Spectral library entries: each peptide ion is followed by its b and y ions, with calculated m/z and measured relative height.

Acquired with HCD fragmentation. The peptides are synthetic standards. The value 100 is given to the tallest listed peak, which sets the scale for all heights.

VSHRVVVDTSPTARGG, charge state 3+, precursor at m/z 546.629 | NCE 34
- m/z = 133.061 ab = 1 assignment = y2
- m/z = 187.108 ab = 4 assignment = b2
- m/z = 240.638 ab = 4 assignment = b4++
- m/z = 279.653 ab = 36 assignment = y6++
- m/z = 289.162 ab = 1 assignment = y3
- m/z = 290.172 ab = 14 assignment = b5++
- m/z = 323.169 ab = 3 assignment = y7++
- m/z = 324.167 ab = 1 assignment = b3
- m/z = 339.706 ab = 25 assignment = b6++
- m/z = 360.199 ab = 9 assignment = y4
- m/z = 389.240 ab = 7 assignment = b7++
- m/z = 446.754 ab = 24 assignment = b8++
- m/z = 461.247 ab = 25 assignment = y5
- m/z = 480.268 ab = 7 assignment = b4
- m/z = 497.277 ab = 8 assignment = b9++
- m/z = 540.793 ab = 1 assignment = b10++
- m/z = 558.299 ab = 100 assignment = y6
- m/z = 579.336 ab = 13 assignment = b5
- m/z = 645.331 ab = 22 assignment = y7
- m/z = 657.860 ab = 4 assignment = y13++
- m/z = 678.405 ab = 18 assignment = b6
- m/z = 726.389 ab = 11 assignment = y14++
- m/z = 746.379 ab = 19 assignment = y8
- m/z = 769.905 ab = 16 assignment = y15++
- m/z = 777.473 ab = 7 assignment = b7
- m/z = 861.406 ab = 15 assignment = y9
- m/z = 892.500 ab = 18 assignment = b8
- m/z = 960.474 ab = 5 assignment = y10
- m/z = 993.548 ab = 4 assignment = b9
- m/z = 1059.543 ab = 1 assignment = y11
- m/z = 1080.580 ab = 4 assignment = b10

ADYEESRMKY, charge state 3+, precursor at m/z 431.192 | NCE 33
- m/z = 182.081 ab = 90 assignment = y1
- m/z = 187.071 ab = 29 assignment = b2
- m/z = 310.176 ab = 15 assignment = y2
- m/z = 342.679 ab = 5 assignment = y5++
- m/z = 407.200 ab = 7 assignment = y6++
- m/z = 441.217 ab = 4 assignment = y3
- m/z = 471.721 ab = 18 assignment = y7++
- m/z = 553.253 ab = 19 assignment = y8++
- m/z = 597.318 ab = 7 assignment = y4
- m/z = 610.766 ab = 7 assignment = y9++
- m/z = 684.350 ab = 55 assignment = y5
- m/z = 813.392 ab = 100 assignment = y6
- m/z = 942.435 ab = 84 assignment = y7

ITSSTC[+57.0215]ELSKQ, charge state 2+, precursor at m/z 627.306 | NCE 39
- m/z = 147.076 ab = 100 assignment = y1
- m/z = 215.139 ab = 58 assignment = b2
- m/z = 275.171 ab = 68 assignment = y2
- m/z = 302.171 ab = 2 assignment = b3
- m/z = 362.203 ab = 64 assignment = y3
- m/z = 382.684 ab = 4 assignment = y6++
- m/z = 389.203 ab = 2 assignment = b4
- m/z = 433.208 ab = 2 assignment = y7++
- m/z = 475.287 ab = 27 assignment = y4
- m/z = 604.330 ab = 13 assignment = y5
- m/z = 650.281 ab = 4 assignment = b6
- m/z = 764.361 ab = 15 assignment = y6
- m/z = 779.324 ab = 2 assignment = b7
- m/z = 865.408 ab = 10 assignment = y7
- m/z = 952.440 ab = 9 assignment = y8
- m/z = 1039.472 ab = 18 assignment = y9
- m/z = 1140.520 ab = 11 assignment = y10

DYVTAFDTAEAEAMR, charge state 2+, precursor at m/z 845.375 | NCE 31
- m/z = 175.119 ab = 9 assignment = y1
- m/z = 279.098 ab = 100 assignment = b2
- m/z = 306.159 ab = 5 assignment = y2
- m/z = 377.197 ab = 16 assignment = y3
- m/z = 378.166 ab = 26 assignment = b3
- m/z = 389.182 ab = 1 assignment = y7++
- m/z = 439.705 ab = 1 assignment = y8++
- m/z = 479.214 ab = 16 assignment = b4
- m/z = 506.239 ab = 9 assignment = y4
- m/z = 550.251 ab = 7 assignment = b5
- m/z = 570.753 ab = 1 assignment = y10++
- m/z = 577.276 ab = 21 assignment = y5
- m/z = 606.272 ab = 1 assignment = y11++
- m/z = 656.796 ab = 1 assignment = y12++
- m/z = 697.319 ab = 4 assignment = b6
- m/z = 706.319 ab = 19 assignment = y6
- m/z = 706.330 ab = 19 assignment = y13++
- m/z = 777.356 ab = 21 assignment = y7
- m/z = 812.346 ab = 1 assignment = b7
- m/z = 878.404 ab = 39 assignment = y8
- m/z = 913.394 ab = 1 assignment = b8
- m/z = 984.431 ab = 1 assignment = b9
- m/z = 993.431 ab = 54 assignment = y9
- m/z = 1140.499 ab = 79 assignment = y10
- m/z = 1211.536 ab = 42 assignment = y11
- m/z = 1312.584 ab = 60 assignment = y12
- m/z = 1411.652 ab = 5 assignment = y13

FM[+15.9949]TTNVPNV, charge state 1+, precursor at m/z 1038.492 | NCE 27
- m/z = 295.111 ab = 6 assignment = b2
- m/z = 329.182 ab = 26 assignment = y3
- m/z = 396.159 ab = 5 assignment = b3
- m/z = 428.250 ab = 7 assignment = y4
- m/z = 497.206 ab = 3 assignment = b4
- m/z = 611.249 ab = 14 assignment = b5
- m/z = 643.341 ab = 1 assignment = y6
- m/z = 710.318 ab = 100 assignment = b6
- m/z = 744.389 ab = 1 assignment = y7
- m/z = 807.371 ab = 1 assignment = b7
- m/z = 921.413 ab = 2 assignment = b8

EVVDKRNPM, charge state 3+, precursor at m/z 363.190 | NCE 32
- m/z = 150.058 ab = 8 assignment = y1
- m/z = 247.111 ab = 59 assignment = y2
- m/z = 323.179 ab = 100 assignment = y5++
- m/z = 361.154 ab = 4 assignment = y3
- m/z = 380.692 ab = 100 assignment = y6++
- m/z = 421.230 ab = 6 assignment = b7++
- m/z = 430.226 ab = 89 assignment = y7++
- m/z = 479.761 ab = 6 assignment = y8++
- m/z = 517.255 ab = 33 assignment = y4
- m/z = 645.350 ab = 62 assignment = y5
- m/z = 760.377 ab = 81 assignment = y6

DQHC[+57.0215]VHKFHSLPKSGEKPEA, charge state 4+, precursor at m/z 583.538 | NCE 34
- m/z = 244.093 ab = 30 assignment = b2
- m/z = 316.150 ab = 100 assignment = y3
- m/z = 381.152 ab = 28 assignment = b3
- m/z = 389.158 ab = 11 assignment = b6++
- m/z = 423.222 ab = 11 assignment = y8++
- m/z = 427.226 ab = 6 assignment = y12+++
- m/z = 444.245 ab = 17 assignment = y4
- m/z = 453.206 ab = 15 assignment = b7++
- m/z = 463.888 ab = 19 assignment = b11+++
- m/z = 471.748 ab = 53 assignment = y9++
- m/z = 496.238 ab = 12 assignment = b12+++
- m/z = 526.740 ab = 12 assignment = b8++
- m/z = 538.937 ab = 7 assignment = b13+++
- m/z = 541.182 ab = 15 assignment = b4
- m/z = 564.634 ab = 12 assignment = y15+++
- m/z = 573.288 ab = 8 assignment = y5
- m/z = 630.309 ab = 51 assignment = y6
- m/z = 638.786 ab = 24 assignment = b10++
- m/z = 640.251 ab = 16 assignment = b5
- m/z = 640.336 ab = 9 assignment = y12++
- m/z = 651.000 ab = 23 assignment = y17+++
- m/z = 672.667 ab = 11 assignment = b17+++
- m/z = 695.328 ab = 52 assignment = b11++
- m/z = 696.686 ab = 44 assignment = y18+++
- m/z = 713.870 ab = 18 assignment = y13++
- m/z = 717.341 ab = 92 assignment = y7
- m/z = 777.310 ab = 13 assignment = b6
- m/z = 777.917 ab = 15 assignment = y14++
- m/z = 845.436 ab = 19 assignment = y8
- m/z = 846.447 ab = 17 assignment = y15++
- m/z = 942.489 ab = 41 assignment = y9

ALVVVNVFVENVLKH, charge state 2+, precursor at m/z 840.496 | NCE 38
- m/z = 156.077 ab = 85 assignment = y1
- m/z = 185.128 ab = 91 assignment = b2
- m/z = 284.197 ab = 100 assignment = b3
- m/z = 383.265 ab = 32 assignment = b4
- m/z = 397.256 ab = 16 assignment = y3
- m/z = 610.367 ab = 10 assignment = y5
- m/z = 739.410 ab = 14 assignment = y6
- m/z = 838.478 ab = 7 assignment = y7
- m/z = 985.547 ab = 16 assignment = y8
- m/z = 1198.658 ab = 12 assignment = y10
- m/z = 1297.726 ab = 10 assignment = y11

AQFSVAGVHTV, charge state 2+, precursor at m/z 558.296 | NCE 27
- m/z = 110.071 ab = 2 assignment = imm H
- m/z = 200.103 ab = 96 assignment = b2
- m/z = 219.134 ab = 2 assignment = y2
- m/z = 341.698 ab = 1 assignment = y7++
- m/z = 347.171 ab = 13 assignment = b3
- m/z = 356.193 ab = 29 assignment = y3
- m/z = 434.203 ab = 4 assignment = b4
- m/z = 455.261 ab = 2 assignment = y4
- m/z = 458.748 ab = 2 assignment = y9++
- m/z = 512.283 ab = 20 assignment = y5
- m/z = 522.777 ab = 1 assignment = y10++
- m/z = 533.272 ab = 2 assignment = b5
- m/z = 583.320 ab = 42 assignment = y6
- m/z = 604.309 ab = 1 assignment = b6
- m/z = 682.388 ab = 20 assignment = y7
- m/z = 769.420 ab = 49 assignment = y8
- m/z = 897.458 ab = 1 assignment = b9
- m/z = 916.489 ab = 100 assignment = y9